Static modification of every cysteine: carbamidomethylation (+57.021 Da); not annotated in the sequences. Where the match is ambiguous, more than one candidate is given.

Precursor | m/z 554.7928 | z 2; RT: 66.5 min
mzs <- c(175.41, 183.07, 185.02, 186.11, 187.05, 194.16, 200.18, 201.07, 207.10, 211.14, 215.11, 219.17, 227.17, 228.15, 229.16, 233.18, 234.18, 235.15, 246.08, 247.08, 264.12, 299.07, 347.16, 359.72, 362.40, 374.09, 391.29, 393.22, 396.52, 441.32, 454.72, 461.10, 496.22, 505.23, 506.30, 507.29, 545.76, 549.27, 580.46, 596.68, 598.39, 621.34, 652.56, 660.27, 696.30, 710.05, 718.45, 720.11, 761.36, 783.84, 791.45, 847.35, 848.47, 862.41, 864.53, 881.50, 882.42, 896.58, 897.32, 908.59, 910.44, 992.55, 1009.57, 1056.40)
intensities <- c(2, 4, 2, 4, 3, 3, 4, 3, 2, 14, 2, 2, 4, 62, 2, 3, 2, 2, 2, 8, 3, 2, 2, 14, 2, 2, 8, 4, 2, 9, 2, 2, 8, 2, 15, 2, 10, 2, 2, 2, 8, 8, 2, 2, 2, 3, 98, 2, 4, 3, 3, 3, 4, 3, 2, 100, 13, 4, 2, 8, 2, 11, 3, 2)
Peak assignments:
881.50  y7+
718.45  y6+
228.15  b2+
506.30  y4+
359.72  y6++
211.14  b2-NH3+
882.42  y7+ M+1
992.55  y8-NH3+
545.76  parent-H2O++
441.32  y7++
621.34  y5+
496.22  y8-H2O++
391.29  b3+
393.22  y3+
200.18  a2+
1009.57  y8+
864.53  y7-NH3+
374.09  b3-NH3+
507.29  y4+ M+1
Possible identities: {"VQYPDLFAR": "99%"}
Molecular formula: C52H77N13O14; Calculated monoisotopic mass: 1107.5713 Da; Error: -0.2 ppm; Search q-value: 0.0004; From protein: Homeodomain protein EPX (Esx1, Q9Z2U3); Residues: 213-221; Neutral mass: 1107.571 Da

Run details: Sample from Mus musculus. The sample: material: oncogene-expressing (E1A, HRas G12V) mouse embryonic fibroblasts; genotype: control shRNA (Renilla); medium: DMEM with 10% FBS. Digestion: trypsin. Peptides were fragmented with HCD and the spectra were recorded on Orbitrap Eclipse. Fragments were measured at unit resolution, so match them within 0.5 m/z.